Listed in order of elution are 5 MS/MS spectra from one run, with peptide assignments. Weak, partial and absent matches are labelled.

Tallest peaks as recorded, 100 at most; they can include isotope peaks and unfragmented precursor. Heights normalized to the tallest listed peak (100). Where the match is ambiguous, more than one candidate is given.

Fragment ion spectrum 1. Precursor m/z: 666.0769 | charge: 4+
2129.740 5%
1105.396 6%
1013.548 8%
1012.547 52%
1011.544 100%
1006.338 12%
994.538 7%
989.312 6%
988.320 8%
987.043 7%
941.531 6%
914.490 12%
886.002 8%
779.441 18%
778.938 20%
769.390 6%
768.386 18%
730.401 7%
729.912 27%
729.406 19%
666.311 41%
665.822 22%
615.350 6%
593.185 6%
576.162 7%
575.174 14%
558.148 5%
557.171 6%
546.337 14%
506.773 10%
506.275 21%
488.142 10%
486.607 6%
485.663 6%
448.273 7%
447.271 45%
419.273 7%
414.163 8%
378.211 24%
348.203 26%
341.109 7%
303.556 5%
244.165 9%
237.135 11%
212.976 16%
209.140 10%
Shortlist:
1. ENDM[+15.9949]SPSNN[+0.9840]VVPIHVPPTTENKPK | 0.65
2. ENDM[+15.9949]SPSN[+0.9840]NVVPIHVPPTTENKPK | 0.20
Positional isomers that this scan does not fully resolve.
Species: Bos taurus
Explained peaks for the leading candidate: {"244.17": "y2", "914.49": "y8", "1011.54": "y9", "506.28": "y9++", "729.41": "y13++", "486.61": "y13+++", "778.94": "y14++", "768.39": "y21+++", "593.19": "b5", "1006.34": "b9", "1105.40": "b10", "341.11": "b3-H2O", "488.14": "b4-H2O", "575.17": "b5-H2O", "576.16": "b5-NH3", "988.32": "b9-H2O", "209.14": "internal HV-CO", "237.14": "internal HV", "348.20": "internal PIH", "414.16": "internal PSNN[+0.9840]", "447.27": "internal VPIH", "448.27": "internal VPIH M+1", "506.77": "y9++ M+1", "729.91": "y13++ M+1", "779.44": "y14++ M+1", "1012.55": "y9 M+1", "1013.55": "y9 M+2"}

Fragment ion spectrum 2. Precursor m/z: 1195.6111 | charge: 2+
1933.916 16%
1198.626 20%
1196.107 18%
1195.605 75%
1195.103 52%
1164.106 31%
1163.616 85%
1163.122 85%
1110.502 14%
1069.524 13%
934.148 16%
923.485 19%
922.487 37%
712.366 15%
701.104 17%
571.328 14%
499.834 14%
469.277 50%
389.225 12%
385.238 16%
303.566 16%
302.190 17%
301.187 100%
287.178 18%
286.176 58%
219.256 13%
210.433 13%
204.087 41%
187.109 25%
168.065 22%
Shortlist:
1. SVVVANYEESIKM[+15.9949]PINEPAPGK isolated at M+2 | 0.85
2. something unlisted | 0.15
Modified residues: oxidation on M13
Species: Bos taurus
Stretches of unproven order: S1-V2, A5-K12, P14-I15, N16-E17, P18-A19, P20-K22
Explained peaks: {"301.19": "y3", "469.28": "y5", "712.37": "y7", "922.49": "y9", "1069.52": "y10", "187.11": "b2", "286.18": "b3", "385.24": "b4", "287.18": "b3 M+1", "302.19": "y3 M+1", "923.49": "y9 M+1"}

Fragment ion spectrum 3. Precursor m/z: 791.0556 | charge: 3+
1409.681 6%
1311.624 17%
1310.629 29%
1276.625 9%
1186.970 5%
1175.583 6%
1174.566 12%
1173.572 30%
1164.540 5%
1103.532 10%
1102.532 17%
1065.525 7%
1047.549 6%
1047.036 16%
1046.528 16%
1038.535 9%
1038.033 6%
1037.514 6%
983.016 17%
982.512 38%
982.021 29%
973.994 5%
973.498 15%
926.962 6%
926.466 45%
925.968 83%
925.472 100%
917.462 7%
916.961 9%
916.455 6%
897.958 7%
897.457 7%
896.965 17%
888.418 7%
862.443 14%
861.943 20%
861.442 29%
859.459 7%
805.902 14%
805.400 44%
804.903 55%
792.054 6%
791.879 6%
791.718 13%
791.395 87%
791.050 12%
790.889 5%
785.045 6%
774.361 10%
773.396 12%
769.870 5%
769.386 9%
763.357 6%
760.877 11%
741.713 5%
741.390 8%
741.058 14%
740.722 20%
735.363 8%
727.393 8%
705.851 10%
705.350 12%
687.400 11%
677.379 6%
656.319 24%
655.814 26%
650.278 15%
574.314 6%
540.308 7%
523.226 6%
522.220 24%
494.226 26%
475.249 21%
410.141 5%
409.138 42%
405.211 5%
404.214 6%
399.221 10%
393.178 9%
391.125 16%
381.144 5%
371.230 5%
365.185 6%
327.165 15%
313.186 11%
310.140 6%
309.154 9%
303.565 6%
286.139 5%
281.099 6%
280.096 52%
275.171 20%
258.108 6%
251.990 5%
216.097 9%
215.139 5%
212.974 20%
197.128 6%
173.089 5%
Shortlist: no confident match

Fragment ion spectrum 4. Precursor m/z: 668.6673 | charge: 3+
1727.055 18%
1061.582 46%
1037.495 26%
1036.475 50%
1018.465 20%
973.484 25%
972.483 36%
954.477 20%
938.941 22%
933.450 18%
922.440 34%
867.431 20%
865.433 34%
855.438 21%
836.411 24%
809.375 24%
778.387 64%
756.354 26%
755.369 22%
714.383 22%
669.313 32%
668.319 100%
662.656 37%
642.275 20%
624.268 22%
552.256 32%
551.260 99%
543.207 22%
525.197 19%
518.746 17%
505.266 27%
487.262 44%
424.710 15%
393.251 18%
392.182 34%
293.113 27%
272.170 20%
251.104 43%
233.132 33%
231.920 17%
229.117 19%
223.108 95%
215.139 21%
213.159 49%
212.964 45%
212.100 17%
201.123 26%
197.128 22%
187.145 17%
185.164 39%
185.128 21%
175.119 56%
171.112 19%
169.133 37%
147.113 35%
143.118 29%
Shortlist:
1. SYYEVLVLGGGSGGISM[+15.9949]AAR isolated at M+1 | 0.99
Modified residues: oxidation on M17
Stretches of unproven order: S1-Y2, Y3-E4, V7-L8, G11-S12, G13-I15, S16-A19
Explained peaks: {"175.12": "y1", "551.26": "y5", "778.39": "y8", "922.44": "y10", "1036.48": "y12", "518.75": "y12++", "251.10": "b2", "543.21": "b4", "642.28": "b5", "755.37": "b6", "487.26": "y5-CH4SO", "972.48": "y12-CH4SO", "1018.47": "y12-H2O", "525.20": "b4-H2O", "624.27": "b5-H2O", "836.41": "b7-H2O", "223.11": "a2", "662.66": "precursor-NH3+++", "143.12": "internal LG-CO", "171.11": "internal LG", "185.16": "internal VL-CO", "201.12": "internal IS", "213.16": "internal VL", "229.12": "internal EV", "293.11": "internal YE", "392.18": "internal YEV", "505.27": "internal YEVL", "973.48": "y12-CH4SO M+1"}

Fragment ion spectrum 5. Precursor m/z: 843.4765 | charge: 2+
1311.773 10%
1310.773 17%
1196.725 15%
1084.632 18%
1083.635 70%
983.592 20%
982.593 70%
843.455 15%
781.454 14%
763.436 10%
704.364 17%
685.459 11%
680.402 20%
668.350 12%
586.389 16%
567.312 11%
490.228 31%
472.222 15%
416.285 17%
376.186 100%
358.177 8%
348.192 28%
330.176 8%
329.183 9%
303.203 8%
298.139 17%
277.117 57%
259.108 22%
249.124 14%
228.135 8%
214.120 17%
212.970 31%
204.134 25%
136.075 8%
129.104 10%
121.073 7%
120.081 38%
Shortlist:
1. [+27.9949]-TFVNITPAEVGILVGK | 0.85
2. something unlisted | 0.15
Modified residues: formylation on the N-terminus
Error: -0.9 ppm
Stretches of unproven order: T1-F2, P7-E9, G11-I12, G15-K16
Explained peaks: {"204.13": "y2", "303.20": "y3", "416.29": "y4", "586.39": "y6", "685.46": "y7", "982.59": "y10", "1083.64": "y11", "1196.73": "y12", "1310.77": "y13", "277.12": "b2", "376.19": "b3", "490.23": "b4", "704.36": "b6", "129.10": "y1-H2O", "259.11": "b2-H2O", "358.18": "b3-H2O", "472.22": "b4-H2O", "249.12": "a2", "348.19": "a3", "214.12": "internal VN", "228.14": "internal NI", "298.14": "internal PAE", "329.18": "internal NIT", "567.31": "internal PAEVGI", "120.08": "immonium F", "983.59": "y10 M+1", "1084.63": "y11 M+1", "1311.77": "y13 M+1"}

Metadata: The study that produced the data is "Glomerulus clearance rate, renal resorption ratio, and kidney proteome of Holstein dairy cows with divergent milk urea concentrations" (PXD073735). Species: Bos taurus. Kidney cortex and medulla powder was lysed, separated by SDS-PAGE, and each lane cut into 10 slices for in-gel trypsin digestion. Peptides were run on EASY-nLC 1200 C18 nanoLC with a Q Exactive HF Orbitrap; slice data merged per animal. Conditions of this sample: strain: German Holstein; material: kidney cortex and medulla; medium: total mixed ration, 15% crude protein. The proteins were cleaved with trypsin. Mass spectrometer used: Q Exactive HF.